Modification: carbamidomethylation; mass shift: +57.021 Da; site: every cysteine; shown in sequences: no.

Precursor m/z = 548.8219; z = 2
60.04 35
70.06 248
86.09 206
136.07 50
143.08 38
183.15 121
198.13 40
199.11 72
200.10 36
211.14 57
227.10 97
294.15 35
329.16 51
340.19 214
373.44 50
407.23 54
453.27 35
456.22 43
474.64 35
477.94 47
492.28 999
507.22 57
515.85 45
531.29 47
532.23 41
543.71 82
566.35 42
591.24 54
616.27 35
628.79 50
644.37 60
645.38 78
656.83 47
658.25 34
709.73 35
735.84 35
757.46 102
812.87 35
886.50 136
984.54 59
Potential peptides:
- LPELLDQLR (99%)
Mods: none
Calculated mass: 1095.6288 Da
Error: +0.4 ppm
Explained intensity: 65%
Bonds covered: 5 of 8
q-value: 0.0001
Organism: Haloferax mediterranei
Measured neutral mass: 1095.629 Da
Order not shown by the fragments: D6-R9
Annotated peaks: P immonium at 70.06 | L/I immonium at 86.09 | a2 at 183.15 | internal-PE-CO at 199.11 | internal-PE at 227.10 | b3 at 340.19 | b4 at 453.27 | y8^2+ at 492.28 | y4 at 531.29 | b5 at 566.35 | y5 at 644.37 | y6 at 757.46 | y7 at 886.50

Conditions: Sampled organism(s): Haloferax mediterranei ATCC 33500. Sample conditions: strain: R-4 (ATCC 33500); material: membrane fraction (detergent micelles); genotype: wild type; treatment: anaerobic with 50 mM nitrate (denitrifying); time: 6 days anaerobic incubation; medium: 20% salt water with 0.5% yeast extract; extract: Triton X-100 solubilised membrane proteins; method: reversed-phase peptide LC, positive ESI QTOF, Auto MS/MS. The proteins underwent trypsin digestion. Fragment ions were generated by CID.